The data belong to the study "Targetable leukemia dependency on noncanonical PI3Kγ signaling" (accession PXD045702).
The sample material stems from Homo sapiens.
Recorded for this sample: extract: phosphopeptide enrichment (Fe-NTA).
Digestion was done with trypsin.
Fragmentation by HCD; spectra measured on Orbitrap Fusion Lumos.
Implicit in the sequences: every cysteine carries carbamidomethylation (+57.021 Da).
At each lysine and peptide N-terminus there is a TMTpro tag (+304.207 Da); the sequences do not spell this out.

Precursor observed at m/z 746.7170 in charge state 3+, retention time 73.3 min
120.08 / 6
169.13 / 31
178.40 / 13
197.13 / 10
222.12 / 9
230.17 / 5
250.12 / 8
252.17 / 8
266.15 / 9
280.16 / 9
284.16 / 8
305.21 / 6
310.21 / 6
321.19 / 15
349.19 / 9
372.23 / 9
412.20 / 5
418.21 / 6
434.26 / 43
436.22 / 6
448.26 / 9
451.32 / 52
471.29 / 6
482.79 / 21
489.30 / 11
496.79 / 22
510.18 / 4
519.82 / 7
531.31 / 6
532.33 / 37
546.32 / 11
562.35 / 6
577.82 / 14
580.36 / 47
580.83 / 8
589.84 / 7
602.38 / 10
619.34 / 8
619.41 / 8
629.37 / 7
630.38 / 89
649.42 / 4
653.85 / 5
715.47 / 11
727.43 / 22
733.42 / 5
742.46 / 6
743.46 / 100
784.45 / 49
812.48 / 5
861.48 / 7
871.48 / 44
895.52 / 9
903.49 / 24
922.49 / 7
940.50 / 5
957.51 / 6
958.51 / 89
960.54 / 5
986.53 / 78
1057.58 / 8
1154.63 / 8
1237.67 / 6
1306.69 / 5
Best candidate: EPVICT[Phospho]PVSSGFEK
Confidence in the match: firm
Lower-ranked matches: none in contention
PTMs: phosphorylation on T6
Formula: C84[13C]14H159N18[15N]4O32PS
Precursor mass error: -0.4 ppm
Bond coverage: 13 of 13
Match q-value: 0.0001
Precursor neutral mass: 2237.129 Da
Assigned peaks: {"immonium F": 120.08, "int PV-28": 169.13, "int PV": 197.13, "int PVS-18": 266.15, "int PVS": 284.16, "whole tag": 305.21, "b1": 434.26, "y1": 451.32, "b2": 531.31, "y2-18": 562.35, "y8^2": 577.82, "y2": 580.36, "a3": 602.38, "y9-98^2": 619.34, "b3": 630.38, "a4": 715.47, "y3": 727.43, "b4": 743.46, "y4": 784.45, "y5": 871.48, "b5": 903.49, "y6-18": 940.50, "y6": 958.51, "b6-98": 986.53, "y7": 1057.58, "y8": 1154.63, "y9-98": 1237.67}